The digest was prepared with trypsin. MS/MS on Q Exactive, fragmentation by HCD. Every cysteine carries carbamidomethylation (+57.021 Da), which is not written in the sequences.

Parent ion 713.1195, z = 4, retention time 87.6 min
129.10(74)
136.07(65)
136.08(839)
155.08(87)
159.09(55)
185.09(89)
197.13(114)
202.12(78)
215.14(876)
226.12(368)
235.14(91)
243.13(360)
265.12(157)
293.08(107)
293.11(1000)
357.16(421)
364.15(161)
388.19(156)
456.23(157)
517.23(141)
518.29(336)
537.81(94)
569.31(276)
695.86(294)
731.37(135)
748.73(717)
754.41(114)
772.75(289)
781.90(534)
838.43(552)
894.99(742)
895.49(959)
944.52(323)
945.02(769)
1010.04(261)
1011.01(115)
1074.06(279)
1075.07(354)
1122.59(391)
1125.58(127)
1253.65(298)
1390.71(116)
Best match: EIYEAPGAMVLITAHQELEHVTLER
Match confidence: 99%
Mods: none; Formula: C126H201N33O40S; Precursor mass error: +2.1 ppm; Bond coverage: 14 of 24; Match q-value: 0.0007; Measured neutral mass: 2848.449 Da
Fragment ions:
129.10(74) <unknown>
136.07(65) <unknown>
136.08(839) <imm. Y>
155.08(87) <internal PG>
159.09(55) <unknown>
185.09(89) <unknown>
197.13(114) <unknown>
202.12(78) <unknown>
215.14(876) <a2>
226.12(368) <internal APG>
235.14(91) <unknown>
243.13(360) <b2>
265.12(157) <internal YE-CO>
293.08(107) <unknown>
293.11(1000) <internal YE>
357.16(421) <internal PGAM>
364.15(161) <internal YEA>
388.19(156) <b3-H2O>
456.23(157) <internal PGAMV>
517.23(141) <b4-H2O>
518.29(336) <y4>
537.81(94) <unknown>
569.31(276) <internal PGAMVL>
695.86(294) <y11^2+>
731.37(135) <y12^2+>
748.73(717) <y20^3+>
754.41(114) <y6>
772.75(289) <unknown>
781.90(534) <y13^2+>
838.43(552) <y14^2+>
894.99(742) <y15^2+>
895.49(959) <y15^2+ isotope>
944.52(323) <y16^2+>
945.02(769) <unknown>
1010.04(261) <y17^2+>
1011.01(115) <unknown>
1074.06(279) <y19^2+>
1075.07(354) <unknown>
1122.59(391) <y20^2+>
1125.58(127) <y9>
1253.65(298) <y10>
1390.71(116) <y11>